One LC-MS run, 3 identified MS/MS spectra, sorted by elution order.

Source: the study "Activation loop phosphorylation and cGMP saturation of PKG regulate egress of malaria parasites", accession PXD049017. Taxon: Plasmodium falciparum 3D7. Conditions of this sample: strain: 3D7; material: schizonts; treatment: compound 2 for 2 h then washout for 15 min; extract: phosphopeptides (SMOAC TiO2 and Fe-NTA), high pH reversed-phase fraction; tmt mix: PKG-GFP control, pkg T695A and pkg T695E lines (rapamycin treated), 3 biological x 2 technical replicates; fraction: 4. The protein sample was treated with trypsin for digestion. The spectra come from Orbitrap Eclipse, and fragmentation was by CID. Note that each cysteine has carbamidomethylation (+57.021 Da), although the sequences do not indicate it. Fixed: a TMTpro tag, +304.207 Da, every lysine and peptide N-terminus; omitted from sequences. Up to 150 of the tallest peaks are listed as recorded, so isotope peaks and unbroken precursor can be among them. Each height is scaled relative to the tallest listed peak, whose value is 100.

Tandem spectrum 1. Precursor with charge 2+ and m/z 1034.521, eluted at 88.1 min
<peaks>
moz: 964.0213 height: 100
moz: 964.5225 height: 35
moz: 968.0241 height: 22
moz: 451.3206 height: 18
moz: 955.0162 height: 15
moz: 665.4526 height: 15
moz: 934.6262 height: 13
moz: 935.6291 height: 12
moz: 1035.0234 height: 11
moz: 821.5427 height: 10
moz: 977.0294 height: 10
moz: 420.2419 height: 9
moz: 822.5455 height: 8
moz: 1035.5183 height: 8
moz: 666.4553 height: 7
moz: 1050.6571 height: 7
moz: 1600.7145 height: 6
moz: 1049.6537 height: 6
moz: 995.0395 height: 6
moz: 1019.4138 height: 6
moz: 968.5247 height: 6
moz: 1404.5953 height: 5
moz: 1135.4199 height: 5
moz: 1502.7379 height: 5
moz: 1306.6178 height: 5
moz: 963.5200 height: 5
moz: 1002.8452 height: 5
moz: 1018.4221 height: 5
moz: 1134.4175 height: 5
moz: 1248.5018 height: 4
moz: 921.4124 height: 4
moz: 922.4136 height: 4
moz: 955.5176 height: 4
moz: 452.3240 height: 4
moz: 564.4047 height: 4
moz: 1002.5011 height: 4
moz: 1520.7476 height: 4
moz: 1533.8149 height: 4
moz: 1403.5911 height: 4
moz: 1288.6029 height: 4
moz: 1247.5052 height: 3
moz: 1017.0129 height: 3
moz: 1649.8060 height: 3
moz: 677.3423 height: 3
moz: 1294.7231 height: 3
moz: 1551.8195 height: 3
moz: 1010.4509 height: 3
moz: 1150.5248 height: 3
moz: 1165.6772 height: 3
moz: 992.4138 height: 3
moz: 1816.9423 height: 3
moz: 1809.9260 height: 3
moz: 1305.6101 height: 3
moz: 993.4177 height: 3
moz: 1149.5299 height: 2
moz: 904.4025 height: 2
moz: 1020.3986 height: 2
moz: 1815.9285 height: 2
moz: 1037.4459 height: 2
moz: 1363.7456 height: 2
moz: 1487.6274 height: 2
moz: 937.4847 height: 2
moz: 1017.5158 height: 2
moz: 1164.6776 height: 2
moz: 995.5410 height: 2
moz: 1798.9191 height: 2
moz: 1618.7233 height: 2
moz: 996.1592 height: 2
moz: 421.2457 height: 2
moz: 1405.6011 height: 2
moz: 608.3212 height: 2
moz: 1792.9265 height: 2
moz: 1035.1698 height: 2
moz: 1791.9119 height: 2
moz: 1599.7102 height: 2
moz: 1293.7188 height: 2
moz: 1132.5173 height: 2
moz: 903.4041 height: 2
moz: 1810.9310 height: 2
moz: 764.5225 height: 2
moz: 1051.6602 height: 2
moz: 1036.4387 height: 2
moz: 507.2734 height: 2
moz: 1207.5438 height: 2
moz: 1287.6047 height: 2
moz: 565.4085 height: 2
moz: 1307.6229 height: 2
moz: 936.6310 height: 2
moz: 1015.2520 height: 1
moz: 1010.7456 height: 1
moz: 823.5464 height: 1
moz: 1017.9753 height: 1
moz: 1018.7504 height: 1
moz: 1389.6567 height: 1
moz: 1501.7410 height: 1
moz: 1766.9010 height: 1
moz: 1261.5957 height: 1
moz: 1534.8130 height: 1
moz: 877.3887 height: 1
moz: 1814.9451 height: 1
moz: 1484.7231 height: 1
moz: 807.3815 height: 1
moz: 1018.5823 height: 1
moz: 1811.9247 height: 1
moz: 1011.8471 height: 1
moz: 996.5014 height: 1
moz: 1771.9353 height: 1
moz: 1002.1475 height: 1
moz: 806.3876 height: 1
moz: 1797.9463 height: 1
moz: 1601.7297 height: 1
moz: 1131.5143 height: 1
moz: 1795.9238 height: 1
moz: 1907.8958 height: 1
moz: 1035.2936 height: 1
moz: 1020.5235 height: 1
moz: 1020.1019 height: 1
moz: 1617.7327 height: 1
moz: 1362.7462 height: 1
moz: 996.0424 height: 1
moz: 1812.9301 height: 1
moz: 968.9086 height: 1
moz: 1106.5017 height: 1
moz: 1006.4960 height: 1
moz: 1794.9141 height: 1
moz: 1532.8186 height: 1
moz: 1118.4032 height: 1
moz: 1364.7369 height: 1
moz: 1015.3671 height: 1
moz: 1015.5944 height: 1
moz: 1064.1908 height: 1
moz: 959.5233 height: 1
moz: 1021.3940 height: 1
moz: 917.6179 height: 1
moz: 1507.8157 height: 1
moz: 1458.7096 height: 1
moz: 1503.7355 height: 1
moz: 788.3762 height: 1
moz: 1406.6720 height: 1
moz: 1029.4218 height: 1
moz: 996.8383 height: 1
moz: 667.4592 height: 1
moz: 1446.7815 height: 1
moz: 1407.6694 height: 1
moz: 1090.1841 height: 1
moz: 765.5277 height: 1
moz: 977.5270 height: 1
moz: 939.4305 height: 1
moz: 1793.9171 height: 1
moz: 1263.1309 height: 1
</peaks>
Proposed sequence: DSTS(+79.97)EDDIGVTIK
Assignment confidence: very high, 98%
Cleavages seen: 12 of 12; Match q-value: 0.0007
Peaks accounted for:
  451.3206 y(1) +K
  564.4047 y(2) +I
  665.4526 y(3) +T
  764.5225 y(4) +V
  821.5427 y(5) +G
  934.6262 y(6) +I
  1049.6537 y(7) +D
  1164.6776 y(8) +D
  1293.7188 y(9) +E
  420.2419 b(1) +D
  507.2734 b(2) +S
  608.3212 b(3) +T
  1134.4175 b(7)
  1247.5052 b(8) +I
  1403.5911 b(10) +GV
  1617.7327 b(12) +TI
  1362.7462 y(10)-98
  677.3423 b(4)-98
  806.3876 b(5)-98
  921.4124 b(6)-98
  1036.4387 b(7)-98
  1149.5299 b(8)-98
  1305.6101 b(10)-98
  1406.6720 b(11)-98
  1599.7102 b(12)-18
  421.2457 b(1) 13C
  452.3240 y(1) 13C
  565.4085 y(2) 13C
  666.4553 y(3) 13C
  667.4592 y(3) 13C2
  765.5277 y(4) 13C
  822.5455 y(5) 13C
  823.5464 y(5) 13C2
  922.4136 b(6)-98 13C
  935.6291 y(6) 13C
  936.6310 y(6) 13C2
  1050.6571 y(7) 13C
  1051.6602 y(7) 13C2
  1135.4199 b(7) 13C
  1150.5248 b(8)-98 13C
  1165.6772 y(8) 13C
  1248.5018 b(8) 13C
  1404.5953 b(10) 13C
  1405.6011 b(10) 13C2
  1407.6694 b(11)-98 13C
  1618.7233 b(12) 13C

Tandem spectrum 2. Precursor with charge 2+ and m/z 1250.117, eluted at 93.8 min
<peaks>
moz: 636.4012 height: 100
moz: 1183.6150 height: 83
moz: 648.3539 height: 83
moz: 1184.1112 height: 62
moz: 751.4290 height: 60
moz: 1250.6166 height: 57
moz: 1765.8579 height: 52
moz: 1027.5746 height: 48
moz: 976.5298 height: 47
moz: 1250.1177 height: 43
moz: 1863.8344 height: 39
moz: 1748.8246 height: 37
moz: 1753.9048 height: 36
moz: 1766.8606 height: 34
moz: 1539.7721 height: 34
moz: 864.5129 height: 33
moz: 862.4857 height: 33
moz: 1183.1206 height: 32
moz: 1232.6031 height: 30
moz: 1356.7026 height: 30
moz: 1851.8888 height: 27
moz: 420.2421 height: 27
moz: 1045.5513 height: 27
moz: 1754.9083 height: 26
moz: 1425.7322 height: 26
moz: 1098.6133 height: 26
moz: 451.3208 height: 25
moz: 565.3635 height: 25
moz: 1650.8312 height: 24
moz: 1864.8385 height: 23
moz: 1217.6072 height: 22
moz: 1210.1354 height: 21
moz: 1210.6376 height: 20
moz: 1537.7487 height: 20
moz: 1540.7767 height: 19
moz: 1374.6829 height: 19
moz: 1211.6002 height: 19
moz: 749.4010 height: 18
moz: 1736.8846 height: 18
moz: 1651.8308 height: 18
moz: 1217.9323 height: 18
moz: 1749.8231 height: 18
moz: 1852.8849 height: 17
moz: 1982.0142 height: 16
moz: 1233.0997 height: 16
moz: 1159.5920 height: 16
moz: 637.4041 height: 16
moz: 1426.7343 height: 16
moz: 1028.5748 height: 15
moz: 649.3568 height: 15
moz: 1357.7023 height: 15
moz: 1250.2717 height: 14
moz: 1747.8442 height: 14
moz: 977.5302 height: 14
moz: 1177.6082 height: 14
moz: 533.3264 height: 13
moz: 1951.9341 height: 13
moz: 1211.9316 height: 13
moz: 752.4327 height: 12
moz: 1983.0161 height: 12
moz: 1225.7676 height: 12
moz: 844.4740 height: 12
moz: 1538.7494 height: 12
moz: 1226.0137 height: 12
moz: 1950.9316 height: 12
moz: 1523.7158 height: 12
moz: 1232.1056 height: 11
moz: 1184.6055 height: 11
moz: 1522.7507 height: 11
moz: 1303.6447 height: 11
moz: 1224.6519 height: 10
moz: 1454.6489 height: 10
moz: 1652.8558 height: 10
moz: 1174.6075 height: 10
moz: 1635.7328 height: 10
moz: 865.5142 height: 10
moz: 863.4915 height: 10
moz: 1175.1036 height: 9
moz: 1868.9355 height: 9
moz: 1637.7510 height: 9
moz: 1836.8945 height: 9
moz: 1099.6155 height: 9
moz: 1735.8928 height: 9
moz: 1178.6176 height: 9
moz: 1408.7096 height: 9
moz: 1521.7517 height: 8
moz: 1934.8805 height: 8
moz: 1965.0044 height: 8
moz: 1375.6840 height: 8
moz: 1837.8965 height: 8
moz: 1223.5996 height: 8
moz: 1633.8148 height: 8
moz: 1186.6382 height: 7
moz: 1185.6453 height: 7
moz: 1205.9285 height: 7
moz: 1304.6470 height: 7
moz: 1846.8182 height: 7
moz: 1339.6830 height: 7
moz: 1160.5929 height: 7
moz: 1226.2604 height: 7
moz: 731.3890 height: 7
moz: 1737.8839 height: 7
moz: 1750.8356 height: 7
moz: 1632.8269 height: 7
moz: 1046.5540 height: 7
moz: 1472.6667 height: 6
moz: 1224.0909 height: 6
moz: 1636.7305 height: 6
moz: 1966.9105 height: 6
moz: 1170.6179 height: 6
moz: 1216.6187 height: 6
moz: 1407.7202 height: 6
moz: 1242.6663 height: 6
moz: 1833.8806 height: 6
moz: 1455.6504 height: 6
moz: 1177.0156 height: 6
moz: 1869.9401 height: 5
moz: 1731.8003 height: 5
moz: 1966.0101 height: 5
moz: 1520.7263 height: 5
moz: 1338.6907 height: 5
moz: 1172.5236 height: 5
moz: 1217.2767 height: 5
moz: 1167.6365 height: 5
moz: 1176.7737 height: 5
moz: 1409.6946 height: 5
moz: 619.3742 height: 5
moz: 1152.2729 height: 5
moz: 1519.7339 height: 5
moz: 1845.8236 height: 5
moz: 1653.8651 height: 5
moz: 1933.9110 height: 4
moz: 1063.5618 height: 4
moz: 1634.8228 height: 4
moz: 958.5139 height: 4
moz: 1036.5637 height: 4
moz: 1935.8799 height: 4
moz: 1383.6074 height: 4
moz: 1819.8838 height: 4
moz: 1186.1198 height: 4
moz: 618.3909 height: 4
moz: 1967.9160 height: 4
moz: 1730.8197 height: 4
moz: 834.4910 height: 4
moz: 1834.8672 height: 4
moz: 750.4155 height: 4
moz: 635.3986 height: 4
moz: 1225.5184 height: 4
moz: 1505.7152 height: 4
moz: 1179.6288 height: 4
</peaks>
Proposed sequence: DIDTLNS(+79.97)NGSAYIDANK
Assignment confidence: high, 90%
Alternatives: DIDTLNSNGS(+79.97)AYIDANK (very low, 10%)
Too few site-determining ions to place the modification firmly.
Cleavages seen: 16 of 16
Peaks accounted for (top candidate):
  451.3208 y(1) +K
  565.3635 y(2) +N
  636.4012 y(3) +A
  751.4290 y(4) +D
  864.5129 y(5) +I
  1027.5746 y(6) +Y
  1098.6133 y(7) +A
  1185.6453 y(8) +S
  1242.6663 y(9) +G
  1356.7026 y(10) +N
  1523.7158 y(11) +S(+79.97)
  1637.7510 y(12) +N
  1851.8888 y(14) +TL
  1966.9105 y(15) +D
  420.2421 b(1) +D
  533.3264 b(2) +I
  648.3539 b(3) +D
  749.4010 b(4) +T
  862.4857 b(5) +L
  976.5298 b(6) +N
  1472.6667 b(11)
  1635.7328 b(12) +Y
  1748.8246 b(13) +I
  1863.8344 b(14) +D
  1934.8805 b(15) +A
  618.3909 y(3)-18
  619.3742 y(3)-17
  1167.6365 y(8)-18
  1224.6519 y(9)-18
  1338.6907 y(10)-18
  1339.6830 y(10)-17
  1425.7322 y(11)-98
  1539.7721 y(12)-98
  1652.8558 y(13)-98
  1753.9048 y(14)-98
  1833.8806 y(14)-18
  1868.9355 y(15)-98
  1982.0142 y(16)-98
  731.3890 b(4)-18
  844.4740 b(5)-18
  958.5139 b(6)-18
  1045.5513 b(7)-98
  1159.5920 b(8)-98
  1216.6187 b(9)-98
  1303.6447 b(10)-98
  1383.6074 b(10)-18
  1374.6829 b(11)-98
  1454.6489 b(11)-18
  1537.7487 b(12)-98
  1650.8312 b(13)-98
  1765.8579 b(14)-98
  1845.8236 b(14)-18
  1846.8182 b(14)-17
  1836.8945 b(15)-98
  1950.9316 b(16)-98
  834.4910 a(5)
  1250.1177 prec(2+)
  637.4041 y(3) 13C
  649.3568 b(3) 13C
  752.4327 y(4) 13C
  863.4915 b(5) 13C
  865.5142 y(5) 13C
  977.5302 b(6) 13C
  1028.5748 y(6) 13C
  1046.5540 b(7)-98 13C
  1099.6155 y(7) 13C
  1160.5929 b(8)-98 13C
  1186.6382 y(8) 13C
  1250.6166 prec(2+) 13C
  1304.6470 b(10)-98 13C
  1357.7023 y(10) 13C
  1375.6840 b(11)-98 13C
  1426.7343 y(11)-98 13C
  1455.6504 b(11)-18 13C
  1538.7494 b(12)-98 13C
  1540.7767 y(12)-98 13C
  1636.7305 b(12) 13C
  1651.8308 b(13)-98 13C
  1653.8651 y(13)-98 13C
  1749.8231 b(13) 13C
  1750.8356 b(13) 13C2
  1754.9083 y(14)-98 13C
  1766.8606 b(14)-98 13C
  1837.8965 b(15)-98 13C
  1852.8849 y(14) 13C
  1864.8385 b(14) 13C
  1869.9401 y(15)-98 13C
  1935.8799 b(15) 13C
  1951.9341 b(16)-98 13C
  1967.9160 y(15) 13C
  1983.0161 y(16)-98 13C

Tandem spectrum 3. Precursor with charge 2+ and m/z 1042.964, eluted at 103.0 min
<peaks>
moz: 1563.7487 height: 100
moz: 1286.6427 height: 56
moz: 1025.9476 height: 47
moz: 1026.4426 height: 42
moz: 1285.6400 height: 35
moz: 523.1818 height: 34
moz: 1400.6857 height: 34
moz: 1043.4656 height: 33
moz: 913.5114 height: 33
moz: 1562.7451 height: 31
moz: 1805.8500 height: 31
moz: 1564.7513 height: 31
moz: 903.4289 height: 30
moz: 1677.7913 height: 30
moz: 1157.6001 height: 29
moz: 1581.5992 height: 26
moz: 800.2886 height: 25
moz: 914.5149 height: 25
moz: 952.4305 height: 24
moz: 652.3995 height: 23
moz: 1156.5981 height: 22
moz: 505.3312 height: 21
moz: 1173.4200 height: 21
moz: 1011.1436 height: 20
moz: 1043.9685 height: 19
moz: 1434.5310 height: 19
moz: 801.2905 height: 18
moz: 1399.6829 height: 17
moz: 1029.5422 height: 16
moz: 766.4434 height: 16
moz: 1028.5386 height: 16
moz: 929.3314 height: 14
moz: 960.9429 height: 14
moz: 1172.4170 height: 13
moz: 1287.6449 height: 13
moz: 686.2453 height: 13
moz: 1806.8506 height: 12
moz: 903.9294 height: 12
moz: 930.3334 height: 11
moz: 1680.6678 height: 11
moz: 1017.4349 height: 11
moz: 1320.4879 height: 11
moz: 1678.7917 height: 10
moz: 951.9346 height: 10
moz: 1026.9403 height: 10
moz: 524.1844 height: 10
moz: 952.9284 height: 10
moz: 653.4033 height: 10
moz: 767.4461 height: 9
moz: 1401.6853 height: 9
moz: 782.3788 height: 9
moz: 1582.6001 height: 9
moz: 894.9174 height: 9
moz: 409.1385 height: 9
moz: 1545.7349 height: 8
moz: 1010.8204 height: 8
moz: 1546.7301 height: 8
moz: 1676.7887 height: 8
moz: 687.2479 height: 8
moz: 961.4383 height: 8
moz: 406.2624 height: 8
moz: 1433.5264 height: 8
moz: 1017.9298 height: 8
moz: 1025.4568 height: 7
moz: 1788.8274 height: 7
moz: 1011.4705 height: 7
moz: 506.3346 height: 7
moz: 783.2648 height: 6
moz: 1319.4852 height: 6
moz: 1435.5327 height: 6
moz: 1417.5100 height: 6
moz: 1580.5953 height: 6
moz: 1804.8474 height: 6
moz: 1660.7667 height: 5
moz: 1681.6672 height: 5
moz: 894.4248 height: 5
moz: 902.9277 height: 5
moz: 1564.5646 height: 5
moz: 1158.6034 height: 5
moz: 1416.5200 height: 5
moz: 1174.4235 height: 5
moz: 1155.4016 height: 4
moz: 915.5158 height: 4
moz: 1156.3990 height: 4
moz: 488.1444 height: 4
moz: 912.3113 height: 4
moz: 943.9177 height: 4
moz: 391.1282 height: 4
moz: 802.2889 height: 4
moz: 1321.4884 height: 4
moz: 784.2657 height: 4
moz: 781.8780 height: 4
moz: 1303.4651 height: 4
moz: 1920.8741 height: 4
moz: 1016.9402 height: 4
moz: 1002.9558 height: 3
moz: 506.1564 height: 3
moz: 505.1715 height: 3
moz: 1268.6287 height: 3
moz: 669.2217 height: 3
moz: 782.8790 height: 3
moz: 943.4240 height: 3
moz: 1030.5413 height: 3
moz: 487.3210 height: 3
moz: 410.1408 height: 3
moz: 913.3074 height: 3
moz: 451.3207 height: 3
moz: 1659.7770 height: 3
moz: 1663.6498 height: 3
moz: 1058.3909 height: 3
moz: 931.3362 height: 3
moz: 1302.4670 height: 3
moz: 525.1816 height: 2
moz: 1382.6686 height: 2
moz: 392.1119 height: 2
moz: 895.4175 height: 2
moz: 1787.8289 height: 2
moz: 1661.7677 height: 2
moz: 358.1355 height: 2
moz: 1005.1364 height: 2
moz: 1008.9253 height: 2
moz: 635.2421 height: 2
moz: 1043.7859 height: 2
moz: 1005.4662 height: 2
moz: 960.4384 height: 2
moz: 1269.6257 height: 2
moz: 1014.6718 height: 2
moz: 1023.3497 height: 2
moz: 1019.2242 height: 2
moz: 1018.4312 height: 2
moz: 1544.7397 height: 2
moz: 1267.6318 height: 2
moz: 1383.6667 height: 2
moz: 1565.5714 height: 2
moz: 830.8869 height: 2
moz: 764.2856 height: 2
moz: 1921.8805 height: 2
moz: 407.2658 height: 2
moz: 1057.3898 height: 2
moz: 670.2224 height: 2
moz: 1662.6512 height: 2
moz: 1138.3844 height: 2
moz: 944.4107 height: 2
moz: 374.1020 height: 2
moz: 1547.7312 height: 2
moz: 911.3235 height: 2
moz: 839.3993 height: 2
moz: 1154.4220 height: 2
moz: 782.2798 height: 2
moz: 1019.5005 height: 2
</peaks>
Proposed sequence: TVFNFDQENYNQDM(+15.99)
Assignment confidence: very high, 99%
Cleavages seen: 12 of 13; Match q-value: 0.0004
Peaks accounted for:
  409.1385 y(3) +QDM(+15.99)
  523.1818 y(4) +N
  686.2453 y(5) +Y
  800.2886 y(6) +N
  929.3314 y(7) +E
  1057.3898 y(8) +Q
  1172.4170 y(9) +D
  1319.4852 y(10) +F
  1433.5264 y(11) +N
  1580.5953 y(12) +F
  406.2624 b(1) +T
  505.3312 b(2) +V
  652.3995 b(3) +F
  766.4434 b(4) +N
  913.5114 b(5) +F
  1028.5386 b(6) +D
  1156.5981 b(7) +Q
  1285.6400 b(8) +E
  1399.6829 b(9) +N
  1562.7451 b(10) +Y
  1676.7887 b(11) +N
  1804.8474 b(12) +Q
  391.1282 y(3)-18
  392.1119 y(3)-17
  505.1715 y(4)-18
  506.1564 y(4)-17
  669.2217 y(5)-17
  782.2798 y(6)-18
  783.2648 y(6)-17
  911.3235 y(7)-18
  912.3113 y(7)-17
  1302.4670 y(10)-17
  1662.6512 y(13)-17
  487.3210 b(2)-18
  1267.6318 b(8)-18
  1544.7397 b(10)-18
  1659.7770 b(11)-17
  1787.8289 b(12)-17
  358.1355 NQD internal
  407.2658 b(1) 13C
  410.1408 y(3) 13C
  506.3346 b(2) 13C
  524.1844 y(4) 13C
  653.4033 b(3) 13C
  670.2224 y(5)-17 13C
  687.2479 y(5) 13C
  767.4461 b(4) 13C
  784.2657 y(6)-17 13C
  801.2905 y(6) 13C
  802.2889 y(6) 13C2
  913.3074 y(7)-17 13C
  914.5149 b(5) 13C
  915.5158 b(5) 13C2
  930.3334 y(7) 13C
  931.3362 y(7) 13C2
  1029.5422 b(6) 13C
  1030.5413 b(6) 13C2
  1157.6001 b(7) 13C
  1158.6034 b(7) 13C2
  1303.4651 y(10)-17 13C
  1660.7667 b(11)-17 13C
  1661.7677 b(11)-17 13C2
  1663.6498 y(13)-17 13C